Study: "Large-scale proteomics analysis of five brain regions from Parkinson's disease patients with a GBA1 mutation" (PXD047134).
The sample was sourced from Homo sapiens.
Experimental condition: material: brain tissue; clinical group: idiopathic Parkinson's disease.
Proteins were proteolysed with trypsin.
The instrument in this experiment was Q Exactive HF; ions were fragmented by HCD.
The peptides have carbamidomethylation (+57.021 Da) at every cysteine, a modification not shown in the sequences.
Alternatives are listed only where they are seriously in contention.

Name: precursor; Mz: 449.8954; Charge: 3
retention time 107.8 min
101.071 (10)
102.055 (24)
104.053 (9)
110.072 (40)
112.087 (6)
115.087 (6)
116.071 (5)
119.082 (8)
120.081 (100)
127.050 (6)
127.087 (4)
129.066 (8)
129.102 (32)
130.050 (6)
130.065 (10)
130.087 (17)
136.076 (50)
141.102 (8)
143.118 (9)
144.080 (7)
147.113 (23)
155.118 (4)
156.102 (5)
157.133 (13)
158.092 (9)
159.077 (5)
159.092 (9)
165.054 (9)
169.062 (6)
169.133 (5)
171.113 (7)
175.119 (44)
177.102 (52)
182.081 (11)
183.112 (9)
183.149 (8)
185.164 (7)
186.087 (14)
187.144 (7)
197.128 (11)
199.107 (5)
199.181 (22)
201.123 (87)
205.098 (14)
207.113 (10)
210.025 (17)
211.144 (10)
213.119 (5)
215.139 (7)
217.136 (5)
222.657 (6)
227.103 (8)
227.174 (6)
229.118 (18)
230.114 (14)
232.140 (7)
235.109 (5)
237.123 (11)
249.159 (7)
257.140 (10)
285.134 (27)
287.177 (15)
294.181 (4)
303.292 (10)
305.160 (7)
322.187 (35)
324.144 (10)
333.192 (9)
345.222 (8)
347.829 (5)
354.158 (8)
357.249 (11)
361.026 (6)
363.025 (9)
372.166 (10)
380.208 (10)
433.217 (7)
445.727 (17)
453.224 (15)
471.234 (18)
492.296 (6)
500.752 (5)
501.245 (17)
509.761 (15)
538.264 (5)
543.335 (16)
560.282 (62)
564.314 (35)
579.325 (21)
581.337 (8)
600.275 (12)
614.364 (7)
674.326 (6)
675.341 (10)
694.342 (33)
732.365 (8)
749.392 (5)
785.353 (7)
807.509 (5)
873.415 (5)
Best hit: DLTQMADELRR, very high
PTMs: none
Precursor mass error: +2.3 ppm
Matched intensity: 25%
Measured neutral mass: 1346.664 Da
Order taken from the database: D1-L2, A6-D7, L9-R10
Matched peaks:
imm. Q	101.071
imm. E	102.055
imm. M	104.053
imm. R-NH3	112.087
y1-NH3	158.092
y1	175.119
a2	201.123
y3^2	222.657
b2	229.118
y4^2	287.177
y6^2	380.208
y7^2	445.727
y8-H2O^2	500.752
y8-NH3^2	501.245
y8^2	509.761
y9^2	560.282